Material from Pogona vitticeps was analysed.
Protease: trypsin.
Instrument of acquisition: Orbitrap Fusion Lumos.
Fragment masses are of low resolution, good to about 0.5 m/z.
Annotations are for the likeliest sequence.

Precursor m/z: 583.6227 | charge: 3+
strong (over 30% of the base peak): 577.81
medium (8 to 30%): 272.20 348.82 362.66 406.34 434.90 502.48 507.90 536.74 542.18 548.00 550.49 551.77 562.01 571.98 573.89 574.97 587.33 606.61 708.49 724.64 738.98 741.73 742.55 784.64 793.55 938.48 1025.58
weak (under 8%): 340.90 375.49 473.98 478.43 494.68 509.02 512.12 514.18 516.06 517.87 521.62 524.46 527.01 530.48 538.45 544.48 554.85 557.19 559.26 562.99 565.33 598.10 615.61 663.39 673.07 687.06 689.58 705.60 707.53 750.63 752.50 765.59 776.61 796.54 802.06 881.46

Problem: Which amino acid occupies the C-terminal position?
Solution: K, that is, lysine.

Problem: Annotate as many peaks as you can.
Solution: {"y4": 406.34, "y6": 606.61, "y9": 881.46, "y10": 938.48, "y11": 1025.58, "b5": 587.33, "b6++": 362.66, "b8++": 434.90, "b9++": 478.43, "b15-H2O++": 742.55, "precursor-H2O+++": 577.81}

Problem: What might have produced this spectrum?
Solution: QRSSQHSGSSTSLASTK (confidence 0.99)

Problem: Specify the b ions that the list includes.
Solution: b5, b6, b8 and b9.

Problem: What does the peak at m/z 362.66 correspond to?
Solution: That peak, m/z 362.66, is b6++: the first 6 residues (QRSSQH), charge 2+.

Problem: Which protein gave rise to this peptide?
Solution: non-specific serine/threonine protein kinase (DCLK1, A0A6J0SWQ0), residues 344 to 360.

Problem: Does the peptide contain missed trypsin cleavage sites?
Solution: missed=1; after R2.